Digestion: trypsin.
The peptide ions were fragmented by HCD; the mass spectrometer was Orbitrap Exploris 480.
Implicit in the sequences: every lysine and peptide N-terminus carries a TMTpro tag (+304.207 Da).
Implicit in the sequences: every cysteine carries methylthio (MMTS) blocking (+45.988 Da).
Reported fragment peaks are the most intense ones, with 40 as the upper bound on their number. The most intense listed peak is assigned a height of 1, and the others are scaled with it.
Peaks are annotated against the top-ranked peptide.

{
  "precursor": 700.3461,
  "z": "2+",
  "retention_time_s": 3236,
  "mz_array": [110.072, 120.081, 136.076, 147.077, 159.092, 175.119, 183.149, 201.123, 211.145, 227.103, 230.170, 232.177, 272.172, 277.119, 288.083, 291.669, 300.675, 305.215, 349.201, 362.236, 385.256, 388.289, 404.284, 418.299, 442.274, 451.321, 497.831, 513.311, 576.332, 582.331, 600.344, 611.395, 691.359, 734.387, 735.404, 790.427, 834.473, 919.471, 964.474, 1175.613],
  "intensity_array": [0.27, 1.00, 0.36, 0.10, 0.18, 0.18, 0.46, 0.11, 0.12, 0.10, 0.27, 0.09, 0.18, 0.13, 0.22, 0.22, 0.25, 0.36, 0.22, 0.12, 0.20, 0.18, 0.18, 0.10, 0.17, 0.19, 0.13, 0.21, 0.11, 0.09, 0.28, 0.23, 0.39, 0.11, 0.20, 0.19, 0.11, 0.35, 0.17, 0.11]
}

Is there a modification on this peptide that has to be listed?
No, none.

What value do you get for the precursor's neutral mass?
With 1.00728 as the proton mass, (m/z − 1.00728) × 2 = 1398.678 Da.

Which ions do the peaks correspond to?
b1 (404.284); b3 (576.332); b4 (691.359); b5 (790.427); b6 (919.471); internal-GDD (288.083); immonium F (120.081); tag ion (305.215)

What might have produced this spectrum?
VGDDVEFEVS
Posterior probability: 0.98
Next best: none close